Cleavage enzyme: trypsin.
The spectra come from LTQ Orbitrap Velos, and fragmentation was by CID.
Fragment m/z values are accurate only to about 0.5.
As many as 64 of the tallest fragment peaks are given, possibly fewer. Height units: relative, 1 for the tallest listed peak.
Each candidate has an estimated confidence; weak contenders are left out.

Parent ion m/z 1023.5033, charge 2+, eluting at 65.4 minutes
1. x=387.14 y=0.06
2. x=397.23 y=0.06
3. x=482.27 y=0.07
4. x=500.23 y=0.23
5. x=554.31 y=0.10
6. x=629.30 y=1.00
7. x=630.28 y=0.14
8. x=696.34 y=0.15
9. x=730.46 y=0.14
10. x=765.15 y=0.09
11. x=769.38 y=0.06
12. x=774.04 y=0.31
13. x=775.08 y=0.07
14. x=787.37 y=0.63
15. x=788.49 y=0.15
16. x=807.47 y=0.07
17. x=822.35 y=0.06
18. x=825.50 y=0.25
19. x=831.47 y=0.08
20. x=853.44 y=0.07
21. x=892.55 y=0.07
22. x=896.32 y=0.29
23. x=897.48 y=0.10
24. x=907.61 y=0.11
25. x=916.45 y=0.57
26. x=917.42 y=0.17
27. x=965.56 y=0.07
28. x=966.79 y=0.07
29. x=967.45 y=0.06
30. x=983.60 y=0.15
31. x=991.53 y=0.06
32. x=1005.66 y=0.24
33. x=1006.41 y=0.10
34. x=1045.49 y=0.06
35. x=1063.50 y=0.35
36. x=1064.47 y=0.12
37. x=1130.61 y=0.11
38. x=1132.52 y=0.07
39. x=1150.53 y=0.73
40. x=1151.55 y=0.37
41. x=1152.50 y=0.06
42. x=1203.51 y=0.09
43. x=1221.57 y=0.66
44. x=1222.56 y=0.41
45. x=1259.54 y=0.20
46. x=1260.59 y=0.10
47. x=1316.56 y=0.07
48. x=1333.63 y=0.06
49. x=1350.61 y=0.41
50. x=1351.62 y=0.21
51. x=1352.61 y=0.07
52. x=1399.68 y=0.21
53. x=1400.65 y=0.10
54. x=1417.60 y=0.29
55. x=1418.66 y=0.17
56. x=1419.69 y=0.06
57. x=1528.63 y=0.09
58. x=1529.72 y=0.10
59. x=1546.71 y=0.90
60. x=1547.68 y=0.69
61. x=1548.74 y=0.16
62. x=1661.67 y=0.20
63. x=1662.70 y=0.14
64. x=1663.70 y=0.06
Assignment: ITGLDPVEASFEGTPEEVR, 99%
Modified residues: none
Calculated mass: 2044.9953 Da
Precursor error: -1.6 ppm
Share of listed intensity explained: 89%
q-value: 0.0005
Organism: Sus scrofa
Neutral mass: 2044.992 Da
Residues the ladder does not order: T2-L4, P6-V7, P15-R19
Fragment matches:
1. x=387.14 y=0.06 = unassigned
2. x=397.23 y=0.06 = unassigned
3. x=482.27 y=0.07 = b5-H2O
4. x=500.23 y=0.23 = b5
5. x=554.31 y=0.10 = unassigned
6. x=629.30 y=1.00 = y5
7. x=630.28 y=0.14 = y5 isotope
8. x=696.34 y=0.15 = b7
9. x=730.46 y=0.14 = y6
10. x=765.15 y=0.09 = unassigned
11. x=769.38 y=0.06 = y7-H2O
12. x=774.04 y=0.31 = y14++
13. x=775.08 y=0.07 = unassigned
14. x=787.37 y=0.63 = y7
15. x=788.49 y=0.15 = y7 isotope
16. x=807.47 y=0.07 = b8-H2O
17. x=822.35 y=0.06 = unassigned
18. x=825.50 y=0.25 = b8
19. x=831.47 y=0.08 = y15++
20. x=853.44 y=0.07 = unassigned
21. x=892.55 y=0.07 = unassigned
22. x=896.32 y=0.29 = b9
23. x=897.48 y=0.10 = b9 isotope
24. x=907.61 y=0.11 = y17-H2O++
25. x=916.45 y=0.57 = y8
26. x=917.42 y=0.17 = y8 isotope
27. x=965.56 y=0.07 = b10-H2O
28. x=966.79 y=0.07 = unassigned
29. x=967.45 y=0.06 = y18++
30. x=983.60 y=0.15 = b10
31. x=991.53 y=0.06 = unassigned
32. x=1005.66 y=0.24 = unassigned
33. x=1006.41 y=0.10 = unassigned
34. x=1045.49 y=0.06 = y9-H2O
35. x=1063.50 y=0.35 = y9
36. x=1064.47 y=0.12 = y9 isotope
37. x=1130.61 y=0.11 = b11
38. x=1132.52 y=0.07 = y10-H2O
39. x=1150.53 y=0.73 = y10
40. x=1151.55 y=0.37 = y10 isotope
41. x=1152.50 y=0.06 = unassigned
42. x=1203.51 y=0.09 = y11-H2O
43. x=1221.57 y=0.66 = y11
44. x=1222.56 y=0.41 = y11 isotope
45. x=1259.54 y=0.20 = b12
46. x=1260.59 y=0.10 = b12 isotope
47. x=1316.56 y=0.07 = b13
48. x=1333.63 y=0.06 = y12-NH3
49. x=1350.61 y=0.41 = y12
50. x=1351.62 y=0.21 = y12 isotope
51. x=1352.61 y=0.07 = unassigned
52. x=1399.68 y=0.21 = b14-H2O
53. x=1400.65 y=0.10 = b14-H2O isotope
54. x=1417.60 y=0.29 = b14
55. x=1418.66 y=0.17 = b14 isotope
56. x=1419.69 y=0.06 = unassigned
57. x=1528.63 y=0.09 = y14-H2O
58. x=1529.72 y=0.10 = y14-NH3
59. x=1546.71 y=0.90 = y14
60. x=1547.68 y=0.69 = y14 isotope
61. x=1548.74 y=0.16 = unassigned
62. x=1661.67 y=0.20 = y15
63. x=1662.70 y=0.14 = y15 isotope
64. x=1663.70 y=0.06 = unassigned